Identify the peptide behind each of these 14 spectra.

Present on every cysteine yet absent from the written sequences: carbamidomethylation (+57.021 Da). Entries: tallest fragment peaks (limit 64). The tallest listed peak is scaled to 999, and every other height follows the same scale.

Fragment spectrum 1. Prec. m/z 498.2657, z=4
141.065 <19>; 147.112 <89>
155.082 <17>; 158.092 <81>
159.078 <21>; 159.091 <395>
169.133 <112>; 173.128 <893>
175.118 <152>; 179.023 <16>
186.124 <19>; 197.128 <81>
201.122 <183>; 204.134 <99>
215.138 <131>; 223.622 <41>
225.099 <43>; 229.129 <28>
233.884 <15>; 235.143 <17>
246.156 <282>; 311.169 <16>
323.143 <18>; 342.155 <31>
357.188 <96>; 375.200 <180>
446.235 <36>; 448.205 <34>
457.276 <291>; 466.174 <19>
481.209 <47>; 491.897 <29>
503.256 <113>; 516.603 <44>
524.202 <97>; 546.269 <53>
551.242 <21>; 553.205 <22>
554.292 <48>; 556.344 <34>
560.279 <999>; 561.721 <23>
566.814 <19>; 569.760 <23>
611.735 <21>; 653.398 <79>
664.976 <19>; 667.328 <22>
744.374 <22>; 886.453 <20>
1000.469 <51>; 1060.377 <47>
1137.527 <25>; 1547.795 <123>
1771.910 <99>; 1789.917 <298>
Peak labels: {"y1": 147.11, "a2": 173.13, "y2-H2O": 186.12, "b2": 201.12, "y2": 204.13, "internal-PGVG": 311.17, "y5": 457.28, "y14³⁺": 516.60, "internal-RPYE": 546.27, "y15³⁺": 554.29, "y6": 556.34, "y7": 653.40, "y16-H2O²⁺": 886.45, "y14": 1547.80, "y16-H2O": 1771.91, "y16": 1789.92}
Sequence: SLEIPRPYEDHPVPGVGK
Confidence: 90%
Bonds covered: 8 of 17 | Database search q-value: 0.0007

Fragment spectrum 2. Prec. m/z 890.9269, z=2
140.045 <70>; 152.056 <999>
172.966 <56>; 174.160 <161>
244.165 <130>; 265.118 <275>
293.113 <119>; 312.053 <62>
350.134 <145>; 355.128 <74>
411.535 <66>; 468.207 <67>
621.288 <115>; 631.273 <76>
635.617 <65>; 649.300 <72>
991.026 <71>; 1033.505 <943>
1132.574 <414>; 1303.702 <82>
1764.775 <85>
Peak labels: {"a2": 265.12, "b2": 293.11, "b3": 350.13, "b6-H2O": 631.27, "y9": 1033.51, "y10": 1132.57}
Sequence: YEGEGLVGSEELEELK
Confidence: 90%
Bonds covered: 4 of 15 | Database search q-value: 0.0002

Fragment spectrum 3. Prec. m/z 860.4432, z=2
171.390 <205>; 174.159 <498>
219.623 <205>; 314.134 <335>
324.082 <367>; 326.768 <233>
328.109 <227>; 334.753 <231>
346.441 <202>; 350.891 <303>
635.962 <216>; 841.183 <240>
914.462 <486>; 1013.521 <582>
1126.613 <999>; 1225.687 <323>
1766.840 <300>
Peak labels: {"b3-H2O": 314.13, "y8": 914.46, "y9": 1013.52, "y10": 1126.61, "y11": 1225.69}
Sequence: ETTYVLVDEANQPLK
Confidence: 90%
Bonds covered: 4 of 14 | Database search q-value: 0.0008

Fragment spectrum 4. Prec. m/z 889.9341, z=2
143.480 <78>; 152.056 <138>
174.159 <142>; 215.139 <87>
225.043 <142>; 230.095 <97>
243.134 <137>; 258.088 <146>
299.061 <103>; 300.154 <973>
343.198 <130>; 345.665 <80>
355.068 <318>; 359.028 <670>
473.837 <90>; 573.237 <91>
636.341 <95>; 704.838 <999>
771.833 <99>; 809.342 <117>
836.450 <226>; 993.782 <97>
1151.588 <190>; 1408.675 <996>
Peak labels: {"a2": 215.14, "internal-PC-CO": 230.10, "b2": 243.13, "internal-PC": 258.09, "b3": 300.15, "y5": 636.34, "y12²⁺": 704.84, "y7": 836.45, "y10": 1151.59, "y12": 1408.68}
Sequence: IEGAPCSDISIFNVEK
Confidence: 90%
Bonds covered: 6 of 15 | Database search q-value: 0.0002

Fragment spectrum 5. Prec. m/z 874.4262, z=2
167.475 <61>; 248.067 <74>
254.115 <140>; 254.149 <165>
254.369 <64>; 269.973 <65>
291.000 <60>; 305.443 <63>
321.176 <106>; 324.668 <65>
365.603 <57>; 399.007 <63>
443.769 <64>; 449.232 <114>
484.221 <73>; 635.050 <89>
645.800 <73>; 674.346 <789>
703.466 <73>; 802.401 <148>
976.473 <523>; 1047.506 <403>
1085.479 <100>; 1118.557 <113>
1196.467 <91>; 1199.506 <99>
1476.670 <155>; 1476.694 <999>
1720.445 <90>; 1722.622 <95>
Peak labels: {"b3-H2O": 254.15, "y3": 321.18, "y5": 449.23, "y7": 674.35, "y9": 802.40, "y11": 976.47, "y12": 1047.51, "y13": 1118.56, "y17": 1476.69}
Sequence: GTLPSSSAASSGAPQGASSK
Confidence: 90%
Bonds covered: 8 of 19 | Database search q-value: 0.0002

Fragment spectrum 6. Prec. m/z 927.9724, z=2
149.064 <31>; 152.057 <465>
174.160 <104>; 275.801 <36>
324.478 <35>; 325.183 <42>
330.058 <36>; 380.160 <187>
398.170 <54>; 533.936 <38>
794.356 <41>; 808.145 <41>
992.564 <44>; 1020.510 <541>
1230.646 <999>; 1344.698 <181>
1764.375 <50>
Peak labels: {"b3-H2O": 380.16, "b3": 398.17, "y8": 1020.51, "y10": 1230.65, "y11": 1344.70}
Sequence: YSFLNPLPNTQEIYR
Confidence: 90%
Bonds covered: 4 of 14 | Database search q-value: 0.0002

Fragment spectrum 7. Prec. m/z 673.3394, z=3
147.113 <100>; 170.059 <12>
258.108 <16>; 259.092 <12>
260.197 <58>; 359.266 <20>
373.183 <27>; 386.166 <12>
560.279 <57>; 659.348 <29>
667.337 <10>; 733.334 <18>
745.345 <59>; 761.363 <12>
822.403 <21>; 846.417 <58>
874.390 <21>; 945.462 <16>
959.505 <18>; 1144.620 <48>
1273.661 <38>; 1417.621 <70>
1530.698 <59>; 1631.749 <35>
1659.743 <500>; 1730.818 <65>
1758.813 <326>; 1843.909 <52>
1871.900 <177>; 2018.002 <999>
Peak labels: {"y1": 147.11, "internal-EE": 259.09, "y2": 260.20, "y3": 359.27, "b3": 373.18, "parent-H2O³⁺": 667.34, "b7": 745.35, "b8": 874.39, "y9": 1144.62, "y10": 1273.66, "b12": 1417.62, "b13": 1530.70, "a14": 1631.75, "b14": 1659.74, "a15": 1730.82, "b15": 1758.81, "a16": 1843.91, "b16": 1871.90, "parent": 2018.00}
Sequence: TRDIGSDEEREEIEVLK
Confidence: 99%
Bonds covered: 8 of 16 | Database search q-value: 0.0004

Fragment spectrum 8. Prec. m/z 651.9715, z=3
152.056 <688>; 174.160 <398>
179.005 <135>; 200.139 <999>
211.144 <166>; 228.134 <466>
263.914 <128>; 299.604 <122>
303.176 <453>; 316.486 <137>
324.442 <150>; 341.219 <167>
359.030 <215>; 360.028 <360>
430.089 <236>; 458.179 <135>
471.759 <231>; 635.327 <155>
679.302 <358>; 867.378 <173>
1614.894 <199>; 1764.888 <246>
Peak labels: {"a2": 200.14, "b2": 228.13, "y2": 303.18, "b3": 341.22, "y6": 679.30, "y8": 867.38}
Sequence: NIIMQVVCESTSSSDQR
Confidence: 90%
Bonds covered: 5 of 16 | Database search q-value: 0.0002

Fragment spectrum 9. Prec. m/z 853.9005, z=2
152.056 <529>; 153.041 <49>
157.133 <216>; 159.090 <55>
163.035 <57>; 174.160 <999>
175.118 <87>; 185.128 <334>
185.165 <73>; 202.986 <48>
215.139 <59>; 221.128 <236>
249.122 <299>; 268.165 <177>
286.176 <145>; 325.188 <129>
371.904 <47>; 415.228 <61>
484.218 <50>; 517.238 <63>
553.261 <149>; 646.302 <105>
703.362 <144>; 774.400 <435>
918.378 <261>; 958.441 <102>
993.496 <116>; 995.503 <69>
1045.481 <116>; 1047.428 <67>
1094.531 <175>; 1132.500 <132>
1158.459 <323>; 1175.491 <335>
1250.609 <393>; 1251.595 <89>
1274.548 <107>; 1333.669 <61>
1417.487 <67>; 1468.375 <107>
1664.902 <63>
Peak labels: {"a2": 157.13, "b2": 185.13, "b3-H2O": 268.17, "b3": 286.18, "b4-H2O": 415.23, "y5": 553.26, "y8": 918.38, "y9": 1047.43, "y10-NH3": 1158.46, "y10": 1175.49, "y11": 1274.55}
Sequence: ALTFVQESDYSSMTK
Confidence: 99%
Bonds covered: 7 of 14 | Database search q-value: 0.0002

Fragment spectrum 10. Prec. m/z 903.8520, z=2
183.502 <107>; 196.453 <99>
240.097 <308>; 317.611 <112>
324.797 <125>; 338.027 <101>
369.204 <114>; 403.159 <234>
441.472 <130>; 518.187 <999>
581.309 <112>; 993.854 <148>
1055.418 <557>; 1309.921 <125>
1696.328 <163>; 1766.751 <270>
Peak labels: {"b2": 240.10, "b3": 403.16, "b4": 518.19, "y9": 1055.42}
Sequence: (pyro)-QQYDAYGFDDDETEK
Confidence: 90%
Bonds covered: 4 of 14 | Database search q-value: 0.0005

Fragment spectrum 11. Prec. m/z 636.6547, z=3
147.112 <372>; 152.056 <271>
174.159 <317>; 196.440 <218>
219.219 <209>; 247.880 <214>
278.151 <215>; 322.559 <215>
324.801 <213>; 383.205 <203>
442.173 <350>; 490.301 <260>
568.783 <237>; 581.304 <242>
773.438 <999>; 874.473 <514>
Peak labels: {"y1": 147.11, "y2": 278.15, "internal-PWV": 383.21, "y4": 490.30, "y6": 773.44, "y7": 874.47}
Sequence: LGNQYMQAQTPWVLMK
Confidence: 90%
Bonds covered: 5 of 15 | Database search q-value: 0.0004

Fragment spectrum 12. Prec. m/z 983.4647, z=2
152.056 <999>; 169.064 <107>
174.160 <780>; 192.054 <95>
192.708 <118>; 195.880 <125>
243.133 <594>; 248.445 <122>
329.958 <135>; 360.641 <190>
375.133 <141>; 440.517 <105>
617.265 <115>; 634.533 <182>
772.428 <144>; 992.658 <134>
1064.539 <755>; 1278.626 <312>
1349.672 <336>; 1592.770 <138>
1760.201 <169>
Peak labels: {"b2": 243.13, "internal-EMN": 375.13, "b5": 617.27, "y7": 772.43, "y9": 1064.54, "y11": 1278.63, "y12": 1349.67, "y14": 1592.77}
Sequence: IEMNEADVYEIDQAGLR
Confidence: 90%
Bonds covered: 6 of 16 | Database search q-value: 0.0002

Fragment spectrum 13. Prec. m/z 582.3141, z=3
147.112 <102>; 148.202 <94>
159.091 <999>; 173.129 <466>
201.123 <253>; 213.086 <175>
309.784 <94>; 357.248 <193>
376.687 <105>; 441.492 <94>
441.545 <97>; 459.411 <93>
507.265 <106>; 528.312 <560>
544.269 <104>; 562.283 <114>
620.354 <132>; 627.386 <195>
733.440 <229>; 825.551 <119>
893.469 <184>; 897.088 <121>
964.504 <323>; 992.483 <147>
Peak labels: {"y1": 147.11, "imm(W)": 159.09, "y3": 357.25, "y5": 528.31, "b5-H2O": 544.27, "b5": 562.28, "y6": 627.39}
Sequence: LPTSYPVSSWVGNPLK
Confidence: 90%
Bonds covered: 5 of 15 | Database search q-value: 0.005

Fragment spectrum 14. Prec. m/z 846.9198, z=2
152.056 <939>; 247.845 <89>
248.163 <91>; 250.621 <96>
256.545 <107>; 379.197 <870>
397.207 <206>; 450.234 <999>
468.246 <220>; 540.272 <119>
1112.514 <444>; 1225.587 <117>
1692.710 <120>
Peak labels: {"y2": 248.16, "b4-H2O": 379.20, "b4": 397.21, "b5-H2O": 450.23, "b5": 468.25, "y4": 540.27, "y9": 1112.51, "y10": 1225.59}
Sequence: (pyro)-QLATAISELQDYETK
Confidence: 90%
Bonds covered: 5 of 14 | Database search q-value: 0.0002

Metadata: Material from Caenorhabditis elegans was analysed. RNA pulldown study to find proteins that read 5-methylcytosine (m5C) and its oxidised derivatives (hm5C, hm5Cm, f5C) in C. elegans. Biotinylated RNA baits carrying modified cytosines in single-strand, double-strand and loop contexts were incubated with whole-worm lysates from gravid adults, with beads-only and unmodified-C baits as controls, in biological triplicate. Digestion protease: trypsin. Mass spectrometer: Q Exactive. Charge deconvolution was applied to those fragments whose charge was readable.